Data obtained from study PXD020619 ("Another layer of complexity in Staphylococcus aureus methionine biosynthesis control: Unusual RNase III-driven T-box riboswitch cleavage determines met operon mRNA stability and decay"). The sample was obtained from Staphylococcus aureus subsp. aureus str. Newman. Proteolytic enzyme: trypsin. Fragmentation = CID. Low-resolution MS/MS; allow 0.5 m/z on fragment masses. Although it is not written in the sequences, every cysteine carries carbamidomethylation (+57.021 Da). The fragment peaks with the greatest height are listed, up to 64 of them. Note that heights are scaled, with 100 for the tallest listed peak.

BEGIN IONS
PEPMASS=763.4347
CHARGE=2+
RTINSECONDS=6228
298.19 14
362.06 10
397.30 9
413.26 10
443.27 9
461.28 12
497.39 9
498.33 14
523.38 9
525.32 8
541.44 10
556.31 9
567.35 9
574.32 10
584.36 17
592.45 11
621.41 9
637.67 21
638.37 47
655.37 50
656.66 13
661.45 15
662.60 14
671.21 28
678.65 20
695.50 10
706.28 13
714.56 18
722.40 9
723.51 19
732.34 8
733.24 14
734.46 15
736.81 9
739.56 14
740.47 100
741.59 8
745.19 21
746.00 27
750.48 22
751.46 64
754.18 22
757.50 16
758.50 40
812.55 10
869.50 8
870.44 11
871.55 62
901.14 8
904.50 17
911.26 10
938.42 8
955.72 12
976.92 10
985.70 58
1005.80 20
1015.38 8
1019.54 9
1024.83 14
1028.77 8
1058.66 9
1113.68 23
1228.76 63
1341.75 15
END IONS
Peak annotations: 397.30 is y3 +VLR(+10), 498.33 is y4 +T, 661.45 is y5 +Y, 758.50 is y6 +P, 871.55 is y7 +I, 985.70 is y8 +N, 1113.68 is y9 +Q, 1228.76 is y10 +D, 413.26 is b4, 541.44 is b5 +Q, 655.37 is b6 +N, 523.38 is b5-H2O, 638.37 is b6-NH3, 750.48 is b7-H2O, 751.46 is b7-NH3, 298.19 is y2 or b3, 740.47 is a7 or y6-H2O, 1341.75 is y11 or b12
Possible identities:
* LAIDQNIPYTVLR(+10), 50%
* IAIDQNIPYTVLR(+10), 50%
The sequence fits with Ile and with Leu.